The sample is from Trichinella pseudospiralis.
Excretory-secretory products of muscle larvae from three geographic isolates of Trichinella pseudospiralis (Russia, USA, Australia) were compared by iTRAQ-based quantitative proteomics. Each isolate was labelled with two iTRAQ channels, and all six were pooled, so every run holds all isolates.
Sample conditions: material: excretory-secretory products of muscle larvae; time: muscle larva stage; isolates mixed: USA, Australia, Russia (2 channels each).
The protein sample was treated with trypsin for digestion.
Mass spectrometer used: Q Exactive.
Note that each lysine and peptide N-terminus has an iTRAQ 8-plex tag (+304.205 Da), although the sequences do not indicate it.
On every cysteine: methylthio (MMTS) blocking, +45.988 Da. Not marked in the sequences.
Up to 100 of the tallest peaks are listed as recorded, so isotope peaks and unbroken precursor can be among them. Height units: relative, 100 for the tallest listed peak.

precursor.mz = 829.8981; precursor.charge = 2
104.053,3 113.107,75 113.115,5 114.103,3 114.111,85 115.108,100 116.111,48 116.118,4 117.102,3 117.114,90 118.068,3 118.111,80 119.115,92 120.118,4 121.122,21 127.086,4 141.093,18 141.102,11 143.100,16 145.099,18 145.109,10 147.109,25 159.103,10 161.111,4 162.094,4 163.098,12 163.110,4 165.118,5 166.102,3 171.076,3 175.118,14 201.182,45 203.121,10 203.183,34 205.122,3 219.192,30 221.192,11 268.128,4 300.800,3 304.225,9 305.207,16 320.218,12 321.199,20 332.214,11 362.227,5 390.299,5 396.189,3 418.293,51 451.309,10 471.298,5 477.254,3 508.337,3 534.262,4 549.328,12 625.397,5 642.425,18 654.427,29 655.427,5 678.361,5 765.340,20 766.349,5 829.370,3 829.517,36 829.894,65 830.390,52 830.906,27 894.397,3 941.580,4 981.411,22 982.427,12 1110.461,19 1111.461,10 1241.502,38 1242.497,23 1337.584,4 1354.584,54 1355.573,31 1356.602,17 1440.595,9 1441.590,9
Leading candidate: LMESEGSSSGNTR
Conf.: 99%
Elemental formula: C58[13C]7H111N20[15N]O27S
Calculated monoisotopic mass: 1657.7884 Da
Neutral mass: 1657.782 Da
What each peak is: {"175.118": "y1", "534.262": "y5", "765.340": "y8", "894.397": "y9", "981.411": "y10", "1110.461": "y11", "1241.502": "y12", "418.293": "b1", "549.328": "b2", "390.299": "a1", "829.894": "parent^2", "104.053": "immonium M", "113.107": "tag reporter", "113.115": "tag reporter", "114.103": "tag reporter", "114.111": "tag reporter", "115.108": "tag reporter", "116.111": "tag reporter", "116.118": "tag reporter", "117.102": "tag reporter", "117.114": "tag reporter", "118.111": "tag reporter", "119.115": "tag reporter", "120.118": "tag reporter", "121.122": "tag reporter", "766.349": "y8 M+1", "830.390": "parent^2 M+1", "1111.461": "y11 M+1", "1242.497": "y12 M+1"}